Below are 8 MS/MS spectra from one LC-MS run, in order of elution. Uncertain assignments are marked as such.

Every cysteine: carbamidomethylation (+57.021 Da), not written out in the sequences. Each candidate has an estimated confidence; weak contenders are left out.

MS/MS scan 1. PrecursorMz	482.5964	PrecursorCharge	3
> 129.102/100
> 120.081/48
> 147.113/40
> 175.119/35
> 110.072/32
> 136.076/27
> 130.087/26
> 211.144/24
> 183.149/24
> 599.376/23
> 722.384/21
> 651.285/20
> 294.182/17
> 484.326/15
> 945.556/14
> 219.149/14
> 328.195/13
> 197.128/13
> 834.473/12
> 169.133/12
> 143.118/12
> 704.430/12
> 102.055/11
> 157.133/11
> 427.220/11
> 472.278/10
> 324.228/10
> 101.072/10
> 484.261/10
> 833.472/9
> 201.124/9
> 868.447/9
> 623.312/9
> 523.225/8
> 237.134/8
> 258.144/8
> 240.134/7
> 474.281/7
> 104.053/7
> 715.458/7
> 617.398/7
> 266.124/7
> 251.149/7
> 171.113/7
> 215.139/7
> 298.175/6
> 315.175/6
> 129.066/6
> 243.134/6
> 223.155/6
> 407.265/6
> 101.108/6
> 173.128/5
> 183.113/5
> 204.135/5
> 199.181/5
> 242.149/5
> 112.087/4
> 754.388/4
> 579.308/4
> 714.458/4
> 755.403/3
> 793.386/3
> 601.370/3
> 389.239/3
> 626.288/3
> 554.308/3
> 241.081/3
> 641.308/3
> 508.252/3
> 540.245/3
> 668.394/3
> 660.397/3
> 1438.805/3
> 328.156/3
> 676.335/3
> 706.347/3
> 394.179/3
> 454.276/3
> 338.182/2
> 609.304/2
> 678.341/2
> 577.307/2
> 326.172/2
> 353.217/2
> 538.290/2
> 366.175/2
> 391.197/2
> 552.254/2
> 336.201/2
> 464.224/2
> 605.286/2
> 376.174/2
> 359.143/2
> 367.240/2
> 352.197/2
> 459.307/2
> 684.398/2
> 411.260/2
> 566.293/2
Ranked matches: {"HQQEQPVPILEK": "99%"}
Order taken from the database: H1-Q2, P6-V7, P8-I9, L10-E11
Marked peaks: 147.113 y_1, 389.239 y_3, 599.376 y_5, 266.124 b_2, 394.179 b_3, 523.225 b_4, 651.285 b_5, 129.102 y_1-H2O, 130.087 y_1-NH3, 258.144 y_2-H2O, 376.174 b_3-H2O, 464.224 b_8-NH3++, 577.307 b_10-NH3++, 101.072 Imm-Q, 101.108 Imm-K, 102.055 Imm-E, 110.072 Imm-H

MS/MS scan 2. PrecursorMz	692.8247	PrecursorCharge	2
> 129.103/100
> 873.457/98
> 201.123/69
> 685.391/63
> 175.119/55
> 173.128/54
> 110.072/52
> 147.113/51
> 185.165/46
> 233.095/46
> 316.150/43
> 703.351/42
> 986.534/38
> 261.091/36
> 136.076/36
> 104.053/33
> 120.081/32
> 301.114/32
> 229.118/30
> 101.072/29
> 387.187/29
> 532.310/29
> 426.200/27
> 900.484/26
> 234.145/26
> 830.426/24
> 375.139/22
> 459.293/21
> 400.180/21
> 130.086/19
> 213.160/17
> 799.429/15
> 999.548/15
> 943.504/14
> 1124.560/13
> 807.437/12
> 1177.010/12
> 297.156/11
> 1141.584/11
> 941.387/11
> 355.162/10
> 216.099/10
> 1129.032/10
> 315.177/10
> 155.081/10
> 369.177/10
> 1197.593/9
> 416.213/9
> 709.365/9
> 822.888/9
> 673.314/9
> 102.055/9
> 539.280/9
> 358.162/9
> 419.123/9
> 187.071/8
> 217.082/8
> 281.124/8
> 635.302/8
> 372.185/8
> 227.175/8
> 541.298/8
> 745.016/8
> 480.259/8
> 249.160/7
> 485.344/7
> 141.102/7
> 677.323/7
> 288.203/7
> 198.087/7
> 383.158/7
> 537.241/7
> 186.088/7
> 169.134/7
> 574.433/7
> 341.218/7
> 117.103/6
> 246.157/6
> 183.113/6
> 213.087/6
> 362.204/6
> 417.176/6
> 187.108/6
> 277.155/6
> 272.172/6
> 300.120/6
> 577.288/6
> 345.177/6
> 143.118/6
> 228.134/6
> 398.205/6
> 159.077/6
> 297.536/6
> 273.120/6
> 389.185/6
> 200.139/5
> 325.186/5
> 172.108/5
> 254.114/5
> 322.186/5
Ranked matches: {"METSEFQGLQSK": "99%"}
Order taken from the database: M1-E2, T3-E5, F6-Q7, G8-L9
Marked peaks: 147.113 y_1, 234.145 y_2, 362.204 y_3, 532.310 y_5, 807.437 y_7, 1124.560 y_10, 261.091 b_2, 129.103 y_1-H2O, 130.086 y_1-NH3, 345.177 y_3-NH3, 233.095 a_2, 101.072 Imm-Q, 102.055 Imm-E, 104.053 Imm-M, 120.081 Imm-F
Probable co-eluting peptide: SLDAVSQPAQELK [z=2] - 201.123 b_2, 316.150 b_3, 387.187 b_4, 685.391 y_6, 900.484 y_8, 999.548 y_9

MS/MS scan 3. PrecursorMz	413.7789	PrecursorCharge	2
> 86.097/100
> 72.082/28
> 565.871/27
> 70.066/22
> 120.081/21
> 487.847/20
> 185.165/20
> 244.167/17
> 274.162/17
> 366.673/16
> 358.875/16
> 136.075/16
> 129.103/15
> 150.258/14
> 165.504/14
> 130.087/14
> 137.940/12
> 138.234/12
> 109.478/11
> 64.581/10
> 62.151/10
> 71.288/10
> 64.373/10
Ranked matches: {"KVKGLGPK": "60%"}
Marked peaks: 244.167 y_2, 129.103 y_1-H2O, 130.087 y_1-NH3, 70.066 Imm-P, 72.082 Imm-V, 86.097 Imm-L/I

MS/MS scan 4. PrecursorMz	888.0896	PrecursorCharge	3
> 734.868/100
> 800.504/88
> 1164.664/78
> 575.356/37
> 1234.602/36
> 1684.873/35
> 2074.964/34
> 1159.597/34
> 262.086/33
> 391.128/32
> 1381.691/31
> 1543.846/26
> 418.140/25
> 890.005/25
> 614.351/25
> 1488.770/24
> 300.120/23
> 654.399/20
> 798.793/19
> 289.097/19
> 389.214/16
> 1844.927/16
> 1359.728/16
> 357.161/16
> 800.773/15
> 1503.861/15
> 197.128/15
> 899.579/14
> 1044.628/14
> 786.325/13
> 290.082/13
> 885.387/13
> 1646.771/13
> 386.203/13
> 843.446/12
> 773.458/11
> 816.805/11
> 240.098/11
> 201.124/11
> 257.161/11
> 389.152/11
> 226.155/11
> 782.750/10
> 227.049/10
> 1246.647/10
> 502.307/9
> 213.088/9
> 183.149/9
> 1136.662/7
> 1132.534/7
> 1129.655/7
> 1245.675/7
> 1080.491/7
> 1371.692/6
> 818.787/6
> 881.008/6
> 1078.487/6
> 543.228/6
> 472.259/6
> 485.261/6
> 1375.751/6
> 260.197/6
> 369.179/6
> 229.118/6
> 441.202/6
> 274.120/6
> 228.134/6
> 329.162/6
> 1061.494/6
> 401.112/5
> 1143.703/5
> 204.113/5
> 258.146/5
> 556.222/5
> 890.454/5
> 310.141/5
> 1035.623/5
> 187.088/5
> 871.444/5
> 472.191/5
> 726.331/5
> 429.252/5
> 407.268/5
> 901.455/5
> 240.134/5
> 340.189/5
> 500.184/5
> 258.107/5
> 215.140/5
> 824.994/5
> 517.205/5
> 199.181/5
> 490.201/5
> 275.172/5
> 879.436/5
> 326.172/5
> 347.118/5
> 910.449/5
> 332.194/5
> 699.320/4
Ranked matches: {"TCEVAAWCPVEDDTEVPKPAFLK": "99%"}
Protein match: P2X purinoceptor (JEQ12_007284, A0A6P3EBN6)
Position in protein: 158-180
Order taken from the database: T1-C2, A5-W7, P9-V10, T14-E15, P17-K18, P19-A20, L22-K23
Marked peaks: 260.197 y_2, 407.268 y_3, 575.356 y_5, 800.504 y_7, 899.579 y_8, 1129.655 y_10, 1359.728 y_12, 1488.770 y_13, 1684.873 y_15, 1844.927 y_16, 262.086 b_2, 391.128 b_3, 490.201 b_4, 472.191 b_4-H2O, 543.228 b_5-H2O, 326.172 internal PVE, 329.162 internal AAW, 357.161 internal CPV, 389.152 internal CEV, 429.252 internal PAFL, 441.202 internal PVED, 556.222 internal PVEDD, 654.399 internal PKPAFL

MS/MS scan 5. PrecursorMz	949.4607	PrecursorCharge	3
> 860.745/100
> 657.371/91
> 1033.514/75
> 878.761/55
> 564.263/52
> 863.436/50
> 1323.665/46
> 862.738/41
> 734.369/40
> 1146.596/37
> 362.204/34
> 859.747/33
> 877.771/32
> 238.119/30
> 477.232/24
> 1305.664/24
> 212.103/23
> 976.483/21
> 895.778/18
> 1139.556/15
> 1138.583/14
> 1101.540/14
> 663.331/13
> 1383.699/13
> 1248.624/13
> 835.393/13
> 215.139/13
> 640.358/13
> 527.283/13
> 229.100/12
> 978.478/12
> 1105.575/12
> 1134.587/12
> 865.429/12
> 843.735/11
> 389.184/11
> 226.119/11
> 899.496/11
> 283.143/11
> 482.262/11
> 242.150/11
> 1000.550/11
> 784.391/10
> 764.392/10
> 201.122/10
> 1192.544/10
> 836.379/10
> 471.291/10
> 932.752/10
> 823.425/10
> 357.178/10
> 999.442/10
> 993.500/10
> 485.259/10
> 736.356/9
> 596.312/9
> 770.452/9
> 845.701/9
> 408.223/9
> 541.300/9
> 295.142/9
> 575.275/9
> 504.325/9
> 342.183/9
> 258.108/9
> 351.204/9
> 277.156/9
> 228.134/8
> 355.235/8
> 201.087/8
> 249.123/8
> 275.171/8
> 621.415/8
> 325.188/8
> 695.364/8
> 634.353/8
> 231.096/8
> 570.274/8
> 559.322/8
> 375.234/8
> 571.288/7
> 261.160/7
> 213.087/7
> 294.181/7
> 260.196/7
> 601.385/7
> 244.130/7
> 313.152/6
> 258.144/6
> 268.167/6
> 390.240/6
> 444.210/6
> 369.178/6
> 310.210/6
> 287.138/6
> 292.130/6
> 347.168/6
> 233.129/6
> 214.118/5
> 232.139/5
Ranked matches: {"VGEAGLLSVDCSEAGPGTLGLEAVSDSGAK": "90%"}
Order taken from the database: V1-A4, G5-L6, L7-T18, G20-E22, G28-K30
Marked peaks: 275.171 y_3, 362.204 y_4, 477.232 y_5, 564.263 y_6, 663.331 y_7, 734.369 y_8, 1033.514 y_11, 1146.596 y_12, 357.178 b_4, 527.283 b_6, 201.122 y_2-NH3, 1383.699 y_15-H2O, 258.144 a_3, 212.103 internal GPG, 226.119 internal AGP, 242.150 internal AGL, 258.108 internal GEA, 313.152 internal GPGT, 355.235 internal AGLL

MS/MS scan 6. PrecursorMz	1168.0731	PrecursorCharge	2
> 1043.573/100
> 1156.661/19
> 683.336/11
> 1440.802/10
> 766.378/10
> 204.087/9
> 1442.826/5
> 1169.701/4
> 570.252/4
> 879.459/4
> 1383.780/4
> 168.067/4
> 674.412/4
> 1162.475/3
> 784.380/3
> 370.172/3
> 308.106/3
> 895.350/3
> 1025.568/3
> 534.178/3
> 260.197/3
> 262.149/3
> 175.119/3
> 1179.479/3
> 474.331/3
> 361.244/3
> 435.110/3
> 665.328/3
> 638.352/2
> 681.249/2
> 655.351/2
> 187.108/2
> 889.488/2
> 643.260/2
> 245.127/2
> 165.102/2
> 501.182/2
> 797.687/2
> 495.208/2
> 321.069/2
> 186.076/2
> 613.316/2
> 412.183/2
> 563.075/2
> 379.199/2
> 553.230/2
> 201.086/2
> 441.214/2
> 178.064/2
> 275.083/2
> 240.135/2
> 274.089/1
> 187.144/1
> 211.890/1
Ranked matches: {"DVFCCNVGNLLPGSQAELTLK": "90%"}
Order taken from the database: D1-V7, N9-L10, P12-G13, S14-Q15, A16-E17, L20-K21
Marked peaks: 260.197 y_2, 361.244 y_3, 474.331 y_4, 674.412 y_6, 889.488 y_8, 1043.573 y_10, 1156.661 y_11, 1383.780 y_13, 1440.802 y_14, 895.350 b_7, 1179.479 b_10, 1025.568 y_10-H2O, 1162.475 b_10-NH3, 187.108 a_2, 201.086 internal AE, 275.083 internal CN, 308.106 internal FC, 321.069 internal CC, 370.172 internal PGSQ, 435.110 internal CCN, 534.178 internal CCNV, 570.252 internal PGSQAE

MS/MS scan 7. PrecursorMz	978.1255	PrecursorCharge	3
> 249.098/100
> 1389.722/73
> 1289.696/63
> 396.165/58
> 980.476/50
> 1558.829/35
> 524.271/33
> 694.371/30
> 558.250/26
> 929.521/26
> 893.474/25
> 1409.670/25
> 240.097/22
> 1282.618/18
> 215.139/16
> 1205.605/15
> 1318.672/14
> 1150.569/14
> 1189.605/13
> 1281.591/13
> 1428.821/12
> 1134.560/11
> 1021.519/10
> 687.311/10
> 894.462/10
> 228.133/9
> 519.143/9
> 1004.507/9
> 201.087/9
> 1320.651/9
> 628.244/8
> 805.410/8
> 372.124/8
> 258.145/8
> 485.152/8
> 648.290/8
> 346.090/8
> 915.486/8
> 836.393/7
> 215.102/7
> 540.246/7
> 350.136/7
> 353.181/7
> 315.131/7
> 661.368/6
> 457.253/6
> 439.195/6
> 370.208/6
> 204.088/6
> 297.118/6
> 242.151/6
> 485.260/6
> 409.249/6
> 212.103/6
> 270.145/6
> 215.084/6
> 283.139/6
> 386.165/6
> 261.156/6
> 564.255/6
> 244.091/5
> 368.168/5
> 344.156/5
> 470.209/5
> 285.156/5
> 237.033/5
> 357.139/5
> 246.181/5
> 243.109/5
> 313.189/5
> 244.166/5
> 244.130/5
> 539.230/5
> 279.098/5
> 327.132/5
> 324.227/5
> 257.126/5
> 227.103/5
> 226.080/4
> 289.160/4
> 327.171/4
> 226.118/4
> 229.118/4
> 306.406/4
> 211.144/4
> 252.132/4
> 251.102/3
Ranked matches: {"DVQNTFYDIVAEQGAMEQAQAVDYVK": "90%"}
Protein match: Cytochrome p450 oxidoreductase (POR, A0AC11CHD9)
Position in protein: 748-773
Order taken from the database: D1-V2, Q3-T5, F6-Q13, G14-A15, A19-Q20, A21-V22, V25-K26
Marked peaks: 246.181 y_2, 409.249 y_3, 524.271 y_4, 694.371 y_6, 893.474 y_8, 1021.519 y_9, 1150.569 y_10, 1281.591 y_11, 1409.670 y_13, 215.102 b_2, 558.250 b_5, 805.410 y_7-NH3, 1004.507 y_9-NH3, 439.195 b_4-H2O, 540.246 b_5-H2O, 687.311 b_6-H2O, 257.126 internal QGA, 297.118 internal EQG-H2O, 315.131 internal EQG, 344.156 internal QNT, 370.208 internal AQAV, 386.165 internal AEQG

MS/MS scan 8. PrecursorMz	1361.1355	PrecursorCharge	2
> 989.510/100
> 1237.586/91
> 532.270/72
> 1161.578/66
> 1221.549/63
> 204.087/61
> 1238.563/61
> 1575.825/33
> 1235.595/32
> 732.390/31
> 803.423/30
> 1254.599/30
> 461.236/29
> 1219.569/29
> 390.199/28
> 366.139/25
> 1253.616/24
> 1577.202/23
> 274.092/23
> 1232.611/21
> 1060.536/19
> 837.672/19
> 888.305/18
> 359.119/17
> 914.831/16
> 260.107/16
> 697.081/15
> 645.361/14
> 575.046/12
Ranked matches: {"MQDQDEDATLTQLATAWASLAAGGEK": "90%"}
Order taken from the database: M1-Q2, D3-L13, G23-K26
Marked peaks: 390.199 y_4, 461.236 y_5, 532.270 y_6, 645.361 y_7, 732.390 y_8, 803.423 y_9, 989.510 y_10, 1060.536 y_11, 1161.578 y_12, 1232.611 y_13, 260.107 b_2, 359.119 internal DQD

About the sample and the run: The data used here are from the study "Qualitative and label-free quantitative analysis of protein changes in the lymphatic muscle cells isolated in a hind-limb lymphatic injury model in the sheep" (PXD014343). The sample material stems from Ovis aries. In a sheep model of lymphatic injury, one of two parallel hind-limb lymphatic collecting vessels was ligated while the contralateral limb served as internal control. Lymphatic muscle cells were grown out from remodeled and control vessels, pooled by leg of origin across three sheep, and compared by label-free bottom-up proteomics to assess mitochondrial dysfunction and oxidative stress. The sample: material: primary lymphatic muscle cells (cultured); medium: DMEM high glucose with 10% fetal bovine serum; pooling: cells pooled from three sheep by leg of origin. Digestion: trypsin. The mass spectrometer used for acquisition was Q Exactive.